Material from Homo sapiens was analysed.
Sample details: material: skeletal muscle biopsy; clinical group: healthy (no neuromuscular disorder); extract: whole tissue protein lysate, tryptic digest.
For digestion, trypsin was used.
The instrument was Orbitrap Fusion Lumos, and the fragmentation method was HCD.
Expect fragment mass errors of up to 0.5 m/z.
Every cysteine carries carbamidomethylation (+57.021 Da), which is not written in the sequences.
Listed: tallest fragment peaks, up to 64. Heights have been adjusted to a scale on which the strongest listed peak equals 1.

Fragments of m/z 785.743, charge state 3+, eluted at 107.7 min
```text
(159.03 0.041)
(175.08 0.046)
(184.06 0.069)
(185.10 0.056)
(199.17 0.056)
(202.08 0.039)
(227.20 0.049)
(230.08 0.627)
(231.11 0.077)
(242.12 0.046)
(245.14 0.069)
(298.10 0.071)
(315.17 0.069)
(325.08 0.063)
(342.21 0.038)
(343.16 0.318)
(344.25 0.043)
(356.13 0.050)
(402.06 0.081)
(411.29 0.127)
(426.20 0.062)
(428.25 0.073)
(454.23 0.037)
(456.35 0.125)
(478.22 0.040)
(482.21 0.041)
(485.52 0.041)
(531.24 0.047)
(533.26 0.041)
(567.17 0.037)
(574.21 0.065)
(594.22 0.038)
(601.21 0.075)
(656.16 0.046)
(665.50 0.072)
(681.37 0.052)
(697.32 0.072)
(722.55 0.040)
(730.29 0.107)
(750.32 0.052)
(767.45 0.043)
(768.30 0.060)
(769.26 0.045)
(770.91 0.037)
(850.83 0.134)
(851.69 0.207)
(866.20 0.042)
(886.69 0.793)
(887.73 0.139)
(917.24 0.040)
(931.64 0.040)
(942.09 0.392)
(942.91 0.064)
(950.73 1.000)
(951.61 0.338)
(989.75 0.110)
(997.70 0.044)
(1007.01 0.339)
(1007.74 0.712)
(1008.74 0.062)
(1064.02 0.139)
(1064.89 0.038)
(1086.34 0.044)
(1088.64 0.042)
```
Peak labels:
y16++: 950.73
y15++: 886.69
b2: 230.08
y17++: 1007.01
b3: 343.16
y18++: 1064.02
y14++: 850.83
b4: 456.35
y12++: 730.29
y11++: 665.50
a3: 315.17
y1: 175.08
b7-NH3: 767.45
y4: 533.26
y8: 931.64
a2: 202.08
Candidate: NN[Deamidated]LLQAELEELRAVVEQTER [0.70]; alternatively N[Deamidated]NLLQAELEELRAVVEQTER [0.30]
These differ only in where the modification sits.
Observed mass: 2354.207 Da